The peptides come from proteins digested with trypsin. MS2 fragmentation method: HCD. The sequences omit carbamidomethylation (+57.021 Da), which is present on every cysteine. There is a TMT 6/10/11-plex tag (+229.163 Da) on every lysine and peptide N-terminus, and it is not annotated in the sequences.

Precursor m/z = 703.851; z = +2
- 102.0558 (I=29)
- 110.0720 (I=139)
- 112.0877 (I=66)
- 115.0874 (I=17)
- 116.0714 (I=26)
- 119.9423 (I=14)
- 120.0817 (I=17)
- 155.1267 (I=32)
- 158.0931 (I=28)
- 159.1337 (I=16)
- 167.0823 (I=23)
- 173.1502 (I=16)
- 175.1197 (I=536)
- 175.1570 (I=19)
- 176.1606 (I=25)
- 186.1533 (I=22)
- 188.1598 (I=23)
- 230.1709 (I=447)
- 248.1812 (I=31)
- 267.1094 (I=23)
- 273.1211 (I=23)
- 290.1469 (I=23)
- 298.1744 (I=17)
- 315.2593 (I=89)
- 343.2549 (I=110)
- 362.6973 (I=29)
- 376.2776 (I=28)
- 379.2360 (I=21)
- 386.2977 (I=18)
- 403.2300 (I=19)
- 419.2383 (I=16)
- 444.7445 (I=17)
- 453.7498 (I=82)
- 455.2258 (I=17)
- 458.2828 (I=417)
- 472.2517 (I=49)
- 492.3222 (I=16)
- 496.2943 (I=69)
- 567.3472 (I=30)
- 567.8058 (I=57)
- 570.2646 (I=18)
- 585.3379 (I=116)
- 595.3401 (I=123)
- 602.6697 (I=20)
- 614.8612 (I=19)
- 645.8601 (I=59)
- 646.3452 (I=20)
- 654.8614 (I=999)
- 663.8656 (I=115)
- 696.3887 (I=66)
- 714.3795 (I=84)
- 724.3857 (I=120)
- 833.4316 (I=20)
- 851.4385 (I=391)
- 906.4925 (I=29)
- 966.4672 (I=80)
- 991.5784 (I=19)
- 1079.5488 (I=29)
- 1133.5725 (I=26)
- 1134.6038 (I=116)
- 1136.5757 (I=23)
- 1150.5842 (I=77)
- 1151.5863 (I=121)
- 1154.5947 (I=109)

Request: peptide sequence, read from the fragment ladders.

From precursor m/z 703.851 and charge 2+, the neutral mass comes to 1405.687 Da.

With water plus a proton (19.018) as the starting point, the y ladder from the C-terminus reads:
y1 175.1197: +156.1019 = R
y2 290.1469: +115.0272 = D
y3 403.2300: +113.0831 = L/I
MH+ - last y ion: 1003.46 = an unread stretch

b series from the N-terminal end, starting value H+ (1.007):
b1 343.2549: +342.2476 = L/I with the terminal +229.16
b2 458.2828: +115.0279 = D
b3 595.3401: +137.0573 = H
b4 724.3857: +129.0456 = E

The complement of y 403.2300 lies 280.09 from b 724.3857: an unread stretch

Combined: LDHE[280.09]LDR. These steps give only the mass of each gap. L = Leu or Ile.

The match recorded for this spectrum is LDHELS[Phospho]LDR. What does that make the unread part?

Gap 280.09 -> LS[Phospho] (280.082)
Total: 1405.681 Da calculated, 1405.687 Da from the precursor.

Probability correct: 0.99
Labelled peaks: 102.0558 imm(E), 110.0720 imm(H), 112.0877 imm(R-NH3), 158.0931 y1-NH3, 175.1197 y1, 230.1709 tag ion, 267.1094 int HE, 273.1211 y2-NH3, 290.1469 y2, 315.2593 a1, 343.2549 b1, 362.6973 b4²⁺, 403.2300 y3, 419.2383 b5²⁺, 453.7498 b6-H3PO4²⁺, 458.2828 b2, 472.2517 y4-H3PO4, 567.3472 a3, 567.8058 b8-H3PO4²⁺, 585.3379 y5-H3PO4, 595.3401 b3, 654.8614 parent-H3PO4²⁺, 696.3887 a4, 714.3795 y6-H3PO4, 724.3857 b4, 851.4385 y7-H3PO4, 906.4925 b6-H3PO4, 966.4672 y8-H3PO4, 1134.6038 b8-H3PO4